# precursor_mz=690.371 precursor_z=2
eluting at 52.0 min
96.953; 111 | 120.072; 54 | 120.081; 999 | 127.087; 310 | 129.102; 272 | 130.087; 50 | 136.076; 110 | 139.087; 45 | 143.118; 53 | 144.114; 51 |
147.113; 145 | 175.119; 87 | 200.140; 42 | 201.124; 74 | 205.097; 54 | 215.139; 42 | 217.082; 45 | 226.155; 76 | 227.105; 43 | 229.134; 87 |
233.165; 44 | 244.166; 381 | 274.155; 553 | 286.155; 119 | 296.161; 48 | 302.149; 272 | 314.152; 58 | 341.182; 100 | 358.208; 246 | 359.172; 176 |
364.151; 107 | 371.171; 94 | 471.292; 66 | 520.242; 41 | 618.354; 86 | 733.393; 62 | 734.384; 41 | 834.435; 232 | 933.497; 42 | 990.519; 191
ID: KNFGVTDFINPK
Conf.: very high, 99%
Modifications: none
Formula: C64H98N16O18
Intensity explained: 57%
Bonds covered: 9 of 11
Termini: one end was not made by the enzyme
Residues the ladder does not order: K1-F3
Matched peaks: 147.113 [y1], 244.166 [y2], 358.208 [y3], 471.292 [y4], 618.354 [y5], 733.393 [y6], 834.435 [y7], 933.497 [y8], 990.519 [y9], 129.102 [y1-H2O], 130.087 [y1-NH3], 226.155 [y2-H2O], 341.182 [y3-NH3], 201.124 [internal VT], 205.097 [internal FG], 217.082 [internal TD], 364.151 [internal TDF], 120.081 [immonium F]

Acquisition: Proteolysis: trypsin. Fragmentation: HCD.